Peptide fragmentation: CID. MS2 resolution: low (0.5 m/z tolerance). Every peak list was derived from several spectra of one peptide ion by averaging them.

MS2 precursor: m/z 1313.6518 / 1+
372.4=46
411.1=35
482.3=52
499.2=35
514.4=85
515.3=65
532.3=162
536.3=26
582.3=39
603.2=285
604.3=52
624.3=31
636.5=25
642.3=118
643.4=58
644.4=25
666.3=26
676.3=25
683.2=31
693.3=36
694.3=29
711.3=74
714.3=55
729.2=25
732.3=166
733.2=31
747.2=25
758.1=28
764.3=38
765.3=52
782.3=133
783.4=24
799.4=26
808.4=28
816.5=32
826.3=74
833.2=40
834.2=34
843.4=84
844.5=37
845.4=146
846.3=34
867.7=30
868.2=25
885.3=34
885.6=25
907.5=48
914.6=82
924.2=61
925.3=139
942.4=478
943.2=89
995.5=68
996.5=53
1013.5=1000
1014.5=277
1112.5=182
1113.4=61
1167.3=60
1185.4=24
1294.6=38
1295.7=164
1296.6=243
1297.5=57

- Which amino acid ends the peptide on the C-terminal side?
  K, lysine.

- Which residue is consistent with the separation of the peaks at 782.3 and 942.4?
  A difference of 160.1 is observed; it matches cysteine (C) with carbamidomethylation, residue mass 160.0.

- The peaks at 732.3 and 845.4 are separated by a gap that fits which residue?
  The gap is 113.1, which matches leucine or isoleucine (L/I), residue mass 113.1.

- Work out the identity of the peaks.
    532.3 y4+
  603.2 y5+ +A
  732.3 y6+ +E
  845.4 y7+ +L
  1013.5 y9+ +PA
  1112.5 y10+ +V
  782.3 b8+
  942.4 b9+ +C(cam)
  693.3 b7-H2O+
  764.3 b8-H2O+
  1295.7 p-H2O+
  1296.6 p-NH3+
  604.3 y5+ 13C
  733.2 y6+ 13C
  783.4 b8+ 13C
  846.3 y7+ 13C
  1014.5 y9+ 13C
  1113.4 y10+ 13C

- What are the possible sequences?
  SNVPALEAC(cam)PQK (firm, 99%)

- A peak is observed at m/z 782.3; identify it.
  The ion b8+ gives the peak at m/z 782.3; it corresponds to the first 8 residues (SNVPALEA), charge 1+.

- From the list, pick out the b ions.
  b8 and b9.